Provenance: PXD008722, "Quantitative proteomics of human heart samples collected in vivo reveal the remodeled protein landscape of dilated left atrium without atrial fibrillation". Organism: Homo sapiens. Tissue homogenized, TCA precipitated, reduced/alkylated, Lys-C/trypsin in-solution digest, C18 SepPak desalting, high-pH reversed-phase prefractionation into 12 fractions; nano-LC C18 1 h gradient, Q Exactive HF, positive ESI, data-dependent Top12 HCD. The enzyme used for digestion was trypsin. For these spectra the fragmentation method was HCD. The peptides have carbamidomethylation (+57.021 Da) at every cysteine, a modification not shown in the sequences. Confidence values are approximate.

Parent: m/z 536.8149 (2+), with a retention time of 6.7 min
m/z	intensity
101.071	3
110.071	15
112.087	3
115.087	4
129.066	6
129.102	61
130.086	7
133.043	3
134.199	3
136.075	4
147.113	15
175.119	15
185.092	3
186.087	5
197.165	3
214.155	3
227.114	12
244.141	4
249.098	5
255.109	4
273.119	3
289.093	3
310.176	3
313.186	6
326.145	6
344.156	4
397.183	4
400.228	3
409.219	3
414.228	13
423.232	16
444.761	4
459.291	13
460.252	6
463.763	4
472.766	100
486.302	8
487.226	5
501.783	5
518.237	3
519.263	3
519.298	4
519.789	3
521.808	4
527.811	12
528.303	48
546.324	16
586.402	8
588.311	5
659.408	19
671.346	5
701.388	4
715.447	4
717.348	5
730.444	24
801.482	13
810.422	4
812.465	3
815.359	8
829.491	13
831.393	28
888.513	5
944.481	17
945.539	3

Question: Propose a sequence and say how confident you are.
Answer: SRNEALRVK
Reliability: 99%
Could also be: n/a

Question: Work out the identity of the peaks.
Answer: y1 = 147.11, y5 = 586.40, y6 = 715.45, y7 = 829.49, b2 = 244.14, b4 = 487.23, b6 = 671.35, b7^2+ = 414.23, b8^2+ = 463.76, y1-H2O = 129.10, y1-NH3 = 130.09, y7-NH3 = 812.47, b2-NH3 = 227.11, b7-NH3 = 810.42, prec-H2O^2+ = 527.81, prec-NH3^2+ = 528.30, imm R-NH3 = 112.09
Looks chimeric with: KLNEQSPTR [z=2] - y1 = 175.12, y4 = 460.25, y5 = 588.31, y6 = 717.35, y7 = 831.39, y8 = 944.48